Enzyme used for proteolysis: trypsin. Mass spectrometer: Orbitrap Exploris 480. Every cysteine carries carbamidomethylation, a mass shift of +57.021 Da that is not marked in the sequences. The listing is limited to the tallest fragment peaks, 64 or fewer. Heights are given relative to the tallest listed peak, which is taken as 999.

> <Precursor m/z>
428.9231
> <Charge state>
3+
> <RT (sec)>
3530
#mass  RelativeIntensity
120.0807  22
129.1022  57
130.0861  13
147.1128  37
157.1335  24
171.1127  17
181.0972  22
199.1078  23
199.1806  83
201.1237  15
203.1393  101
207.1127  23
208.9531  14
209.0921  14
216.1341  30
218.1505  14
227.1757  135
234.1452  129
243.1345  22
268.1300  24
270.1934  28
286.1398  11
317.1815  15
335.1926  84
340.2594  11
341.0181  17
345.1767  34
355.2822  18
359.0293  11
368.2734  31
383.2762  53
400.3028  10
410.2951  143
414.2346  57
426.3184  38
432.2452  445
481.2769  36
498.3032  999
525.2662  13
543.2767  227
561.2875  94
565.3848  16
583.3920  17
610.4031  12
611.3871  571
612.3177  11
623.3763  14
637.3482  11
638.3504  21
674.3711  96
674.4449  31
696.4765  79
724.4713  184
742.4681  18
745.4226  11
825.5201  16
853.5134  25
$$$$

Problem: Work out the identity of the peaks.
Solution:
* 147.1128 = y1
* 234.1452 = y2
* 335.1926 = y3
* 432.2452 = y4
* 561.2875 = y5
* 674.3711 = y6
* 270.1934 = b2
* 383.2762 = b3
* 498.3032 = b4
* 611.3871 = b5
* 724.4713 = b6
* 853.5134 = b7
* 129.1022 = y1-H2O
* 130.0861 = y1-NH3
* 216.1341 = y2-H2O
* 317.1815 = y3-H2O
* 414.2346 = y4-H2O
* 543.2767 = y5-H2O
* 481.2769 = b4-NH3
* 355.2822 = a3
* 583.3920 = a5
* 696.4765 = a6
* 825.5201 = a7
* 171.1127 = int PT-CO
* 181.0972 = int PT-H2O
* 199.1078 = int PT
* 199.1806 = int LI-CO
* 227.1757 = int LI
* 243.1345 = int LE
* 268.1300 = int PTS-H2O
* 286.1398 = int PTS

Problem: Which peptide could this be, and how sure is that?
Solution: {"RLIDILEPTSK": "99%"}

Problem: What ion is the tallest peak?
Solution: m/z 498.3032 is labelled b4, which refers to the first 4 residues (RLID), charge 1+.

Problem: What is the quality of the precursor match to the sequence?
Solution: A theoretical m/z of 428.9222 puts the error at +2.0 ppm.

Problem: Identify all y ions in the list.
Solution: y1, y2, y3, y4, y5 and y6.